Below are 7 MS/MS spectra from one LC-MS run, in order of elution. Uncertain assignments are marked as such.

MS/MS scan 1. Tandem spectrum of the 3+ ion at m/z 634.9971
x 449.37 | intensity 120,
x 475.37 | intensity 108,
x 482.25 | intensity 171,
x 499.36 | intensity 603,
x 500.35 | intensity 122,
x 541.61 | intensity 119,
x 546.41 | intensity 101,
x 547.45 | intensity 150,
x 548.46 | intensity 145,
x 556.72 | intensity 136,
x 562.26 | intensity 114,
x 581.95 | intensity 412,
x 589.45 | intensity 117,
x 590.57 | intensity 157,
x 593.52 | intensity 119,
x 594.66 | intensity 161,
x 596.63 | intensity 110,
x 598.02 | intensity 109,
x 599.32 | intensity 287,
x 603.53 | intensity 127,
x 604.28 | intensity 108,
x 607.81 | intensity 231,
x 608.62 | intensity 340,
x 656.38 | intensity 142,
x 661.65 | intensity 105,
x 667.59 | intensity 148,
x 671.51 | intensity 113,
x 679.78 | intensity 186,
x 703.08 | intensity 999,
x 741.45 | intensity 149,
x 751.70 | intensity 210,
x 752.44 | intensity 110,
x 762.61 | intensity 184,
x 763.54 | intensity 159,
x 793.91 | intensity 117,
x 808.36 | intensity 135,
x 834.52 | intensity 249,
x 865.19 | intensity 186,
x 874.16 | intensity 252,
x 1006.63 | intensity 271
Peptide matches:
#1 RNLDIERPT[Formyl]YTNLNR	tentative
#2 RNLDIERPTYT[Formyl]NLNR	speculative
The doubt is over which residue is modified.
What each peak is, assuming the first:
449.37: b7^2
499.36: b4
500.35: b4 13C
581.95: y9^2
703.08: y11^2
741.45: b6
751.70: b12^2 or y12-18^2
865.19: b14^2 or y14-18^2
874.16: y14^2
1006.63: y8

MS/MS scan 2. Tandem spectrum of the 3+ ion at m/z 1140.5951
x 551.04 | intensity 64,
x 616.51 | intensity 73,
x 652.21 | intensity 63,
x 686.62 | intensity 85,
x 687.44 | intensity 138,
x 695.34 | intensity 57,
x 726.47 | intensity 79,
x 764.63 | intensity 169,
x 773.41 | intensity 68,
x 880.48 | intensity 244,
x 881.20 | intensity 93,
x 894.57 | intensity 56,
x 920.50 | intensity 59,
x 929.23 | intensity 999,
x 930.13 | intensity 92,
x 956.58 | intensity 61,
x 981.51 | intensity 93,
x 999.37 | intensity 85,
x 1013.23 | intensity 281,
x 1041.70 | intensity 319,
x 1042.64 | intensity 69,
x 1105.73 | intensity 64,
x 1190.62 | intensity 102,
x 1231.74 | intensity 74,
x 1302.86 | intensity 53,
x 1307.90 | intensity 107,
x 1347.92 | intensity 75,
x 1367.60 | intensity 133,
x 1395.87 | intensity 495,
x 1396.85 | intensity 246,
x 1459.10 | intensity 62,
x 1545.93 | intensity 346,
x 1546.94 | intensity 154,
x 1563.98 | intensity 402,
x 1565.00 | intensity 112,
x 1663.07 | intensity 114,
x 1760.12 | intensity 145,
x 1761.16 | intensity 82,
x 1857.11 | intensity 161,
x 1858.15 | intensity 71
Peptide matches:
#1 [Formyl]-RLNNLSPASHLASSSPPPGLPSGLPSGLPSGSPSR	speculative
What each peak is:
616.51: b11^2
652.21: b12^2
686.62: b13-18^2
687.44: y7
695.34: b13^2
726.47: b6
880.48: y19^2
894.57: b8
929.23: y20^2
956.58: b19^2
981.51: b9
1013.23: b20^2
1041.70: y11
1042.64: y11 13C
1190.62: b24^2
1231.74: b11
1302.86: b12
1347.92: y29^2
1367.60: b28^2
1395.87: y15
1396.85: y15 13C
1545.93: b15-18
1563.98: b15
1565.00: b15 13C
1663.07: y18
1760.12: y19
1761.16: y19 13C
1857.11: y20
1858.15: y20 13C

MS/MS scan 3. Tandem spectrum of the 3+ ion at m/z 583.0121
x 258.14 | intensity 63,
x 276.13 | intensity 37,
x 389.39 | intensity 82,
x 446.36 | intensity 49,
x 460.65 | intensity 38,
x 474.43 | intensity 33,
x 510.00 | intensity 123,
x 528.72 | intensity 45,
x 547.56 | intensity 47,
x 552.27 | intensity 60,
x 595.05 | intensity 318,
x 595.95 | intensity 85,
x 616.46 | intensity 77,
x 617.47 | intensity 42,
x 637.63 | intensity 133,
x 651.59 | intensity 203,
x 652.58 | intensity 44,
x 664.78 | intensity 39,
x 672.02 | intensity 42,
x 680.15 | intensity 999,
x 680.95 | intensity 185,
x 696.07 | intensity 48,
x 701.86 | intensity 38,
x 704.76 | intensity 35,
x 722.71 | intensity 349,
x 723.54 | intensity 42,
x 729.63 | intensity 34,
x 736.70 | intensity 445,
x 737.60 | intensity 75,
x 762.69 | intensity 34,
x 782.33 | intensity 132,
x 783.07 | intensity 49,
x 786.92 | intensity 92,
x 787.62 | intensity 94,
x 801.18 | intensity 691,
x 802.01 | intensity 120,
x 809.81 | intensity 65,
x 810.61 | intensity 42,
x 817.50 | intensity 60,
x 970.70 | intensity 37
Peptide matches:
#1 [Formyl]-RPRPIEGLALGLGLEK	fair
What each peak is:
258.14: y2-18
276.13: y2
389.39: y3
446.36: y4
474.43: b8^2
510.00: b9^2
595.05: b11^2
616.46: y6
651.59: b12^2
680.15: b13^2
729.63: y7
736.70: b14^2
782.33: y15^2
801.18: b15^2
817.50: b7-17
970.70: y10

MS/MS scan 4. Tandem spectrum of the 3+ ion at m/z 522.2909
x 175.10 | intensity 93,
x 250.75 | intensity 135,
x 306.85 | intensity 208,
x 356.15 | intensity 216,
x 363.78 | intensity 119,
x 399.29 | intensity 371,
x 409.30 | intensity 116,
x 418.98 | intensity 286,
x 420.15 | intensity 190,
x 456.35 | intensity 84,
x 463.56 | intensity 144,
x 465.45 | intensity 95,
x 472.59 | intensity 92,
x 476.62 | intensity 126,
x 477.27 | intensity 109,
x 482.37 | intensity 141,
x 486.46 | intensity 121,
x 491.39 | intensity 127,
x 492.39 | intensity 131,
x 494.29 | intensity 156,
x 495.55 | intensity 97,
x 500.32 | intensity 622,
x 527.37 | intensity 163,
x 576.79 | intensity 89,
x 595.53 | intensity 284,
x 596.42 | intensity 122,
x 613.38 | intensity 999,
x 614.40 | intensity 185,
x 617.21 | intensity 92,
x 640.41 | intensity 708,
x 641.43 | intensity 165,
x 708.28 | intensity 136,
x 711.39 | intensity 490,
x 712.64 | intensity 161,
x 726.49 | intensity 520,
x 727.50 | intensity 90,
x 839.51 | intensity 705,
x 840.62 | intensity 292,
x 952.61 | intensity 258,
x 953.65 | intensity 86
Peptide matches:
#1 [Formyl]-INRDIAQLLTHSR	good
What each peak is:
175.10: y1
250.75: y4^2
356.15: b6^2
363.78: y6^2
399.29: y3
418.98: y7-18^2
463.56: y8^2
482.37: y4-18
500.32: y4
527.37: b4
613.38: y5
614.40: y5 13C
640.41: b5
641.43: b5 13C
711.39: b6
712.64: y12^2
726.49: y6
727.50: y6 13C
839.51: b7
840.62: b7 13C
952.61: b8
953.65: b8 13C

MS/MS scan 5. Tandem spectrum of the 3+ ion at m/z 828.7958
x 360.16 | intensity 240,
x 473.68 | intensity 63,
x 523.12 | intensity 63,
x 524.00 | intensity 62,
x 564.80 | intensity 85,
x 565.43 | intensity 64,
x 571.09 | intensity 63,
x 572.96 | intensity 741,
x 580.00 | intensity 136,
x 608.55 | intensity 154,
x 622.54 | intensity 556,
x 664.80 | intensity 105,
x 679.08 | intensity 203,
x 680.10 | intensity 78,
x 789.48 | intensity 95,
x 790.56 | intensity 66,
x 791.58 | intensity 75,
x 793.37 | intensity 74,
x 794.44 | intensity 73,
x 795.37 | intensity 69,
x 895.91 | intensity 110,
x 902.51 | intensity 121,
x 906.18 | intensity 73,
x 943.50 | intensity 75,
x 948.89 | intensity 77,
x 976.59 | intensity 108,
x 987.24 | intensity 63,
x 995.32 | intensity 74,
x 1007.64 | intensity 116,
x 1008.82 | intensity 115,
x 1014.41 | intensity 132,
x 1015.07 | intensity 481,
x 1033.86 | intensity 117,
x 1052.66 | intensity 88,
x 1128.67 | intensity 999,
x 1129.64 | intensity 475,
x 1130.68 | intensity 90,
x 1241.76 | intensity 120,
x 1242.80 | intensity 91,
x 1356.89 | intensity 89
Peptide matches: unidentified

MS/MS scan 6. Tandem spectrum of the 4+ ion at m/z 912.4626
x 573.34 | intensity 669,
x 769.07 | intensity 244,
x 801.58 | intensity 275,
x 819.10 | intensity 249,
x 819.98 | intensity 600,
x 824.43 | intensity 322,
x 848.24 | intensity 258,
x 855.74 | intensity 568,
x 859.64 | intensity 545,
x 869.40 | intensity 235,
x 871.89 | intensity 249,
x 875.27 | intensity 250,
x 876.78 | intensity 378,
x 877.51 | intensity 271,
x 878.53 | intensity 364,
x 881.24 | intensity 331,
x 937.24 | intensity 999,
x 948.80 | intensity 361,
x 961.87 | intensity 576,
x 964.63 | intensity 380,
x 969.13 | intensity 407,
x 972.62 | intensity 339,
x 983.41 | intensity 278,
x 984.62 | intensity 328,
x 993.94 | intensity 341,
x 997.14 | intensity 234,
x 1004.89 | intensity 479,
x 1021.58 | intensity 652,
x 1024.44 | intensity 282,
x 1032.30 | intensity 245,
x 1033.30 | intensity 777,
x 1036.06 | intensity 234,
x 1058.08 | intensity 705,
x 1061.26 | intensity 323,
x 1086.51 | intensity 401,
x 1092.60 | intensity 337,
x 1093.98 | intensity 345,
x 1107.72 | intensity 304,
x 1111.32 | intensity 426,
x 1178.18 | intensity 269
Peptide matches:
#1 SAEAVSQWLATFQLQLYAPNFTSAGYDLPTISR as its M+1 isotope	good
What each peak is:
573.34: y5
801.58: y7
855.74: y16^2
859.64: b8
937.24: y17^2
964.63: y8
969.13: b17^2
972.62: b9
993.94: y18^2
1004.89: b18^2
1021.58: y9
1092.60: y10
1178.18: y21^2

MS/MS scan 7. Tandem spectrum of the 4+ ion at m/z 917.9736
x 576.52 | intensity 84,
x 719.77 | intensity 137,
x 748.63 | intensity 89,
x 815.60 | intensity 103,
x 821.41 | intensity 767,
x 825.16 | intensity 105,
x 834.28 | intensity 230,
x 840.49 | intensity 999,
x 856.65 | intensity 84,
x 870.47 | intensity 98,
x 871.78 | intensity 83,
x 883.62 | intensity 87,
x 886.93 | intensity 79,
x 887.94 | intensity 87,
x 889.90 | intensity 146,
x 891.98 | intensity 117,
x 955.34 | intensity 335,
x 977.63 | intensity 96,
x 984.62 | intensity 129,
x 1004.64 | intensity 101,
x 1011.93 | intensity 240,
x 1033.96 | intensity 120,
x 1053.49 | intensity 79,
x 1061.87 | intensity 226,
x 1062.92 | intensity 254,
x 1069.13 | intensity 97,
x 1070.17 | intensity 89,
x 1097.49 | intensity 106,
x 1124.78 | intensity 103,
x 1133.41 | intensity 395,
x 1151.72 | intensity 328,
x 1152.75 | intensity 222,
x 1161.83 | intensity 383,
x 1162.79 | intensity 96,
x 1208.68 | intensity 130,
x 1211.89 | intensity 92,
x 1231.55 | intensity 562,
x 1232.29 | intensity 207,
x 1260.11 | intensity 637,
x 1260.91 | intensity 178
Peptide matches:
#1 KLDALTTGFGFPVGAATLADEVGVDVAQH[Carbamidomethyl]VAEDLGK	speculative
#2 KLDALTTGFGFPVGAATLADEVGVDVAQHVAE[Carbamidomethyl]DLGK	speculative
#3 KLDALTTGFGFPVGAATLADEVGVDVAQHVAED[Carbamidomethyl]LGK	speculative
The doubt is over which residue is modified.
What each peak is, assuming the first:
576.52: b11^2
840.49: y25^3
955.34: y18^2
1004.64: b10
1011.93: y19^2
1053.49: y9
1097.49: y21^2
1133.41: y22^2
1151.72: b11
1152.75: b11 13C
1161.83: y23^2
1231.55: b12-17
1260.11: y25^2

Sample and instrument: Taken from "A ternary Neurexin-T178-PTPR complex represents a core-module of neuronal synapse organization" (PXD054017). The study's record names Mus musculus and Rattus norvegicus. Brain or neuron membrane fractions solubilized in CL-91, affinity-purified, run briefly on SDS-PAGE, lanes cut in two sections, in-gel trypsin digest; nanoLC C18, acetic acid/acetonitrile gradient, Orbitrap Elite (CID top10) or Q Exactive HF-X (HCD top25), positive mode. The sample: material: brain membrane fraction; treatment: affinity purification with anti-RTN4R; method: Orbitrap Elite, CID top10. Protease used: trypsin. Expect fragment mass errors of up to 0.5 m/z.